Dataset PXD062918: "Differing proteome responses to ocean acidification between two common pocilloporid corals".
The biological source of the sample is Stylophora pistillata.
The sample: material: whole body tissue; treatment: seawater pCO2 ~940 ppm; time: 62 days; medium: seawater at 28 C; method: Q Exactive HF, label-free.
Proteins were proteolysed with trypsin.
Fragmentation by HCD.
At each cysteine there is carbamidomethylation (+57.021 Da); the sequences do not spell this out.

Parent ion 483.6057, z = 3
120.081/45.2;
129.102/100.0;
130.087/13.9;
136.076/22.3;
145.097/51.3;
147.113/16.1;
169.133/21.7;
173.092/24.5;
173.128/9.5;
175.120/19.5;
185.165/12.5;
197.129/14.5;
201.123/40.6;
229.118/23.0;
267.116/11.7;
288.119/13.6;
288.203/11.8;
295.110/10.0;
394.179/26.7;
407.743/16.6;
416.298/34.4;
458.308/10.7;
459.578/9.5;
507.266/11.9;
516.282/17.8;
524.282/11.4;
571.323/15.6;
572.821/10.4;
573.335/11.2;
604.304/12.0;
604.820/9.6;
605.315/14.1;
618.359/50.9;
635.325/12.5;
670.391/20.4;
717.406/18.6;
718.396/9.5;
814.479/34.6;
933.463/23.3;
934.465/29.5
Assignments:
147.11 → y1
416.30 → y3
618.36 → y5
814.48 → y7
407.74 → y7++
295.11 → b2
394.18 → b3
507.27 → b4
635.33 → b5
129.10 → y1-H2O
130.09 → y1-NH3
571.32 → b5-CH4SO
267.12 → a2
120.08 → immonium F
Best hit: M(ox)FVLQPVSDIRK (90%)
Formula: C65H109N17O18S; Theoretical neutral mass: 1447.7857 Da; Precursor mass error: +6.6 ppm; Intensity explained: 46%; Bond coverage: 7 of 11; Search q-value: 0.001; Species: Stylophora pistillata; Measured neutral mass: 1447.795 Da; Residues whose order the peaks leave open: M1-F2, P6-V7, S8-D9, I10-R11